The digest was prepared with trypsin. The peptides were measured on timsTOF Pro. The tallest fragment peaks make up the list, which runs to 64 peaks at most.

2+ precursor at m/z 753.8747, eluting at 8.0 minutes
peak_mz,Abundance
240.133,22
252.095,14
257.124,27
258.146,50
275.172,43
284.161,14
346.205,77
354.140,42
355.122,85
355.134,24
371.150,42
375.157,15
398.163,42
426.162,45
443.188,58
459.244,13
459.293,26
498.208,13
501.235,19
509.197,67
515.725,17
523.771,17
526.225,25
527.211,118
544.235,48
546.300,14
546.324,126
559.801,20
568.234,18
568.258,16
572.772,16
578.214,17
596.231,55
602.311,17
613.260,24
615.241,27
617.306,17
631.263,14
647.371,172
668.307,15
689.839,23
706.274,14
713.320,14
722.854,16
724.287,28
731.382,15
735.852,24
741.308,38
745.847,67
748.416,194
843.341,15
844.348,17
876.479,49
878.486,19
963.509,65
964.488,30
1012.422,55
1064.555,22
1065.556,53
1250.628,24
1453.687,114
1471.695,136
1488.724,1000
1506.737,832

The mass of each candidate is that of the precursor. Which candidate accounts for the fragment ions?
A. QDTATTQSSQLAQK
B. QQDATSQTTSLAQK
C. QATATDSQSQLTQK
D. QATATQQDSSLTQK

B
Matches (b and y ions) = 4 for A, 15 for B, 2 for C and 2 for D.

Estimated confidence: secure, 99%
Explained peaks:
257.124: b2
258.146: y2-NH3
275.172: y2
346.205: y3
354.140: b3-H2O
355.122: b3-NH3
426.162: b4-NH3
443.188: b4
459.293: y4
523.771: y10-H2O^2
526.225: b5-H2O
527.211: b5-NH3
544.235: b5
546.324: y5
613.260: b6-H2O
617.306: y12-NH3^2
631.263: b6
647.371: y6
689.839: y13^2
731.382: y7-NH3
741.308: b7-H2O
748.416: y7
843.341: b8-NH3
876.479: y8
963.509: y9
1064.555: y10
1250.628: y12
1506.737: precursor